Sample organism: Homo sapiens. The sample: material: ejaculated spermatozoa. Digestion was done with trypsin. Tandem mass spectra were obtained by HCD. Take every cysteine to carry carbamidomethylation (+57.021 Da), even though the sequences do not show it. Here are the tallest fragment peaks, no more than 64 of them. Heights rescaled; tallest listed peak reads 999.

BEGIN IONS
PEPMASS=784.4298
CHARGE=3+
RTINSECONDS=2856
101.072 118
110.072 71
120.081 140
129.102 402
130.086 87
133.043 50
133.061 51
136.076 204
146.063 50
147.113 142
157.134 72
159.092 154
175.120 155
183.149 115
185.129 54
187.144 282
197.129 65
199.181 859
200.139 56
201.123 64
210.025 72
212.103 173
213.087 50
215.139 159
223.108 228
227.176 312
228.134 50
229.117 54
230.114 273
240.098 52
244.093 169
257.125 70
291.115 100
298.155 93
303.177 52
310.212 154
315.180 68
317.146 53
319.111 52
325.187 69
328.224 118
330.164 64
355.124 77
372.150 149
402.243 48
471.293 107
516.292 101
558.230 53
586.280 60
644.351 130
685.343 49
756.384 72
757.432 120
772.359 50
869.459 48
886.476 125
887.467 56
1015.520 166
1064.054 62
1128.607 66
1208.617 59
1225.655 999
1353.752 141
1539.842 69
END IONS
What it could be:
1. LITIN[Deamidated]QQWKPIEELQNVQR	low
2. LITINQ[Deamidated]QWKPIEELQNVQR	very low
3. LITINQQ[Deamidated]WKPIEELQNVQR	very low
From protein: Normal mucosa of esophagus-specific gene 1 protein (NMES1, Q9C002)
Location: 62-80
Protein's organism: Homo sapiens
Measured neutral mass: 2350.268 Da
Labelled peaks (top candidate):
m/z 101.072: Q immonium
m/z 159.092: W immonium
m/z 175.120: y1
m/z 187.144: int. IT-CO
m/z 197.129: int. IT-H2O
m/z 199.181: a2
m/z 200.139: int. VQ-CO
m/z 201.123: int. IN[Deamidated]-CO
m/z 215.139: int. IT
m/z 227.176: b2
m/z 228.134: int. VQ
m/z 229.117: int. IN[Deamidated]
m/z 244.093: int. N[Deamidated]Q
m/z 257.125: int. QQ
m/z 303.177: y2
m/z 310.212: b3-H2O
m/z 315.180: int. WK
m/z 328.224: b3
m/z 330.164: int. TIN[Deamidated]
m/z 372.150: int. N[Deamidated]QQ
m/z 402.243: y3
m/z 516.292: y4
m/z 558.230: int. N[Deamidated]QQW
m/z 644.351: y5
m/z 757.432: y6
m/z 869.459: y7-NH3
m/z 886.476: y7
m/z 1015.520: y8
m/z 1128.607: y9
m/z 1208.617: y10-NH3
m/z 1225.655: y10
m/z 1353.752: y11
m/z 1539.842: y12